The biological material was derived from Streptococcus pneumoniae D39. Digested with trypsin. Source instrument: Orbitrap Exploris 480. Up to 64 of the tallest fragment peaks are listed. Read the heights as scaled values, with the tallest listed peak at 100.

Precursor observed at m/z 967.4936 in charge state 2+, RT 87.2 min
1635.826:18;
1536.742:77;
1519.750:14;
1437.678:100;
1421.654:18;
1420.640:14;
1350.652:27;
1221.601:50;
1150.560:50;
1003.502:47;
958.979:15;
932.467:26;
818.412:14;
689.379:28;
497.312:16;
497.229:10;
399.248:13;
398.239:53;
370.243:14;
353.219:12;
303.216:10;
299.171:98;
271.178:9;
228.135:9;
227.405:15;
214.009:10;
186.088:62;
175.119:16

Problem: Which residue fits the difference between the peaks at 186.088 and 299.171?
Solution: Between the peaks lies a gap of 113.083, matching leucine or isoleucine (L/I), for which the residue mass is 113.084.

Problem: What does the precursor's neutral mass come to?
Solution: It comes to 1932.973 Da, via (m/z − 1.00728) × 2.

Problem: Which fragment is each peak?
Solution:
175.119 y1
303.216 y2
689.379 y6
818.412 y7
932.467 y8
1003.502 y9
1150.560 y10
1221.601 y11
1350.652 y12
1437.678 y13
1536.742 y14
1635.826 y15
186.088 b2
299.171 b3
398.239 b4
497.312 b5
1420.640 y13-NH3
1519.750 y14-NH3
271.178 a3
370.243 a4
958.979 prec-NH3++
228.135 int(NL)
1421.654 y13-NH3 isotope

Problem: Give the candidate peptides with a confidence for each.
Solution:
1) ANLVVSEAFANEGPTMKR | almost certain